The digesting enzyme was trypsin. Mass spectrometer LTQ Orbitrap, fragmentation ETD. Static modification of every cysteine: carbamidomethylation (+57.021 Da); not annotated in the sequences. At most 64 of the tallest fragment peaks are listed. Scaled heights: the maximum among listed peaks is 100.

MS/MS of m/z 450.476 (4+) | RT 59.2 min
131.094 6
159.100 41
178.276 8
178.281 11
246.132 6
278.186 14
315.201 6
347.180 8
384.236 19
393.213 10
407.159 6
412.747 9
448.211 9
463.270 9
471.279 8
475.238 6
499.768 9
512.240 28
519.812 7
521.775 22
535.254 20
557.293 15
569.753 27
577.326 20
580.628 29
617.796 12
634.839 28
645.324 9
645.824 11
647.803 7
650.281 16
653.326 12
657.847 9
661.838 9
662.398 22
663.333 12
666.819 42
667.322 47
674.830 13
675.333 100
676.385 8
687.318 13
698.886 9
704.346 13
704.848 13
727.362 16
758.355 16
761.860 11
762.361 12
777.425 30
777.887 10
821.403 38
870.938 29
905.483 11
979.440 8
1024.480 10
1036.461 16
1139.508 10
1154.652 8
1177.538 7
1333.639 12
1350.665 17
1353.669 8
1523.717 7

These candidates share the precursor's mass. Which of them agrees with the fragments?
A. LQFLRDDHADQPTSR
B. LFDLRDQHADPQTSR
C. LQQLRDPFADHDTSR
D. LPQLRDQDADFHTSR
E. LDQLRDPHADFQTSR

The answer is B.

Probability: 99%
What each peak is: 159.100 = z1, 246.132 = z2, 347.180 = z3, 475.238 = z4, 687.318 = z6, 758.355 = z7, 448.211 = z8^2, 512.240 = z9^2, 569.753 = z10^2, 647.803 = z11^2, 704.346 = z12^2, 761.860 = z13^2, 278.186 = c2, 393.213 = c3, 662.398 = c5, 777.425 = c6, 905.483 = c7, 521.775 = c8^2, 557.293 = c9^2, 663.333 = c11^2, 727.362 = c12^2, 777.887 = c13^2, 821.403 = c14^2, 1024.480 = z9+1, 1139.508 = z10+1, 1523.717 = z13+1, 704.848 = z12^2 isotope, 762.361 = z13^2 isotope